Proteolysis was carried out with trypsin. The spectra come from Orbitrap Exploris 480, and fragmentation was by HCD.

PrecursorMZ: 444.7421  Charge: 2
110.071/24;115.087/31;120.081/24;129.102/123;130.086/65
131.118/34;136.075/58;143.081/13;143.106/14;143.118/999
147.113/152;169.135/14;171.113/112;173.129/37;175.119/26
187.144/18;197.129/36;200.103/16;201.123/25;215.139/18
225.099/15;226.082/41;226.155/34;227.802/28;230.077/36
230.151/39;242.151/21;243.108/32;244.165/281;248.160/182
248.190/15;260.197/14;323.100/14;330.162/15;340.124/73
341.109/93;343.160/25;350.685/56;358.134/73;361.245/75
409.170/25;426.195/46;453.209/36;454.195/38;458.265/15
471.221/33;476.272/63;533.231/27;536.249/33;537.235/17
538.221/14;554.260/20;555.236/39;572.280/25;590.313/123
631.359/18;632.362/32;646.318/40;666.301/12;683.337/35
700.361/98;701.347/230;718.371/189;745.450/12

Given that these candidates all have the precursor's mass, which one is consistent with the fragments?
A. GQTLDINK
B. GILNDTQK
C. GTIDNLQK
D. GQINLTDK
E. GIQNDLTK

Selected: E, GIQNDLTK.

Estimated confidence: 0.99
Ions assigned: y1-H2O (129.102), y1-NH3 (130.086), a2 (143.118), y1 (147.113), b2 (171.113), internal-LT-CO (187.144), internal-LT-H2O (197.129), internal-LT (215.139), internal-ND (230.077), y2-H2O (230.151), internal-IQ (242.151), internal-QN (243.108), y2 (248.160), internal-NDL (343.160), y6-H2O(2+) (350.685), internal-QND (358.134), y3 (361.245), y4-H2O (458.265), internal-IQND (471.221), y4 (476.272), y5 (590.313), y6-H2O (700.361), y6-NH3 (701.347), y6 (718.371)